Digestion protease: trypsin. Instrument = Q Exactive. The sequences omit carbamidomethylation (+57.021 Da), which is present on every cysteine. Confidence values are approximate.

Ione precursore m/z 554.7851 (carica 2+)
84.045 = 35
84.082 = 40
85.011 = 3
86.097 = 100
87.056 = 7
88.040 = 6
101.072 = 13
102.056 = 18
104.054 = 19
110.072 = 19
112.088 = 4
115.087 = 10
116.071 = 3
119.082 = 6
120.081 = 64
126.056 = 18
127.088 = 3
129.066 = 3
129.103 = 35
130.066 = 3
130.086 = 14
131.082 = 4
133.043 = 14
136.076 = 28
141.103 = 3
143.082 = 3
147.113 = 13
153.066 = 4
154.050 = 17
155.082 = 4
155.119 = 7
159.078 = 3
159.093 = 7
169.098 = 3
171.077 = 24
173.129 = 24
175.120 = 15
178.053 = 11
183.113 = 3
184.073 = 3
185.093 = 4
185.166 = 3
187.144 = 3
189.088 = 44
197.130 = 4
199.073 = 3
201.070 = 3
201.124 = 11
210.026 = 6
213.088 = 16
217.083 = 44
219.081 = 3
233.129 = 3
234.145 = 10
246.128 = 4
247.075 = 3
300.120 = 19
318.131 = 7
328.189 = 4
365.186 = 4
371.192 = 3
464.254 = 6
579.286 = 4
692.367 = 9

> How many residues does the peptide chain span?
10 residues in total.

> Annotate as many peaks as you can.
86.097 -> Imm-L/I | 189.088 -> a(2) | 217.083 -> b(2) | 84.082 -> Imm-K-NH3 | 84.045 -> Imm-E-H2O | 129.103 -> y(1)-H2O | 104.054 -> Imm-M | 300.120 -> b(3)-H2O | 102.056 -> Imm-E | 130.086 -> y(1)-NH3 | 147.113 -> y(1) | 234.145 -> y(2) | 692.367 -> y(6) | 318.131 -> b(3) | 88.040 -> Imm-D | 464.254 -> y(4) | 365.186 -> y(3) | 328.189 -> int(VLD) | 579.286 -> y(5) | 199.073 -> b(2)-H2O

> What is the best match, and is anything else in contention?
SETVLDVMSK, secure

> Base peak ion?
mz=86.097; ion=Imm-L/I; description=the immonium ion of leucine or isoleucine

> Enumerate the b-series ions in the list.
b2 and b3.

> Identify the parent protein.
Piwi-like protein 1 (XELAEV_18014073mg, A0A974DSV2), residues 289 to 298.

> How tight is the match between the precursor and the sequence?
Since the calculated m/z is 554.7814, the error works out to +6.7 ppm.